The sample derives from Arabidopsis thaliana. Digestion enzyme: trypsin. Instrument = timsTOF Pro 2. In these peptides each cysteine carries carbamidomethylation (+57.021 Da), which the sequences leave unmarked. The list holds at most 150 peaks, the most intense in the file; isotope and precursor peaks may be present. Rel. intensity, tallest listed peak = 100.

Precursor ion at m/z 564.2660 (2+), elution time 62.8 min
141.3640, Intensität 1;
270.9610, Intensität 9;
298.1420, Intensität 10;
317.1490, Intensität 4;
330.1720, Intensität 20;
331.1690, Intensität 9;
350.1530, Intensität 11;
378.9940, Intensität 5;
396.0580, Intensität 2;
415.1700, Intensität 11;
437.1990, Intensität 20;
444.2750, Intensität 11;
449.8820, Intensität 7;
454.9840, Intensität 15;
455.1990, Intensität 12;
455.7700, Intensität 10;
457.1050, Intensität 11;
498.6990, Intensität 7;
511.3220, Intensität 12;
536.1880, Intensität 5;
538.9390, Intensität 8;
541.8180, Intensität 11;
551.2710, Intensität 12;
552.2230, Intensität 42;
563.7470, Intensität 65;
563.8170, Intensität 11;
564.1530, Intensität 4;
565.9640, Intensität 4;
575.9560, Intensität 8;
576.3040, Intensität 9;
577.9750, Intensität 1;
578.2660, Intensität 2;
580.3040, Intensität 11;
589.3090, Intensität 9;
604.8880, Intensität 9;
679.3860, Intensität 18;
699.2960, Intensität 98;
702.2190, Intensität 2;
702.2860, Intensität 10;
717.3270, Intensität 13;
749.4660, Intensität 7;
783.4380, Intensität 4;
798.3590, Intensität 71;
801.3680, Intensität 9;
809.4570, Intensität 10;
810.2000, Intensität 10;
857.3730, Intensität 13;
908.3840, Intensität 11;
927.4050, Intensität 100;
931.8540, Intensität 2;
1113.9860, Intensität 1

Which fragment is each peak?
437.1990 [y3 +MMR], 552.2230 [y4 +D], 699.2960 [y5 +F], 350.1530 [y5²⁺], 798.3590 [y6 +V], 927.4050 [y7 +E], 330.1720 [b3 +SLE], 576.3040 [b5 +VF], 455.1990 [y7-H2O²⁺]

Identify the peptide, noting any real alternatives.
* SLEVFDMMR (confidence 99%)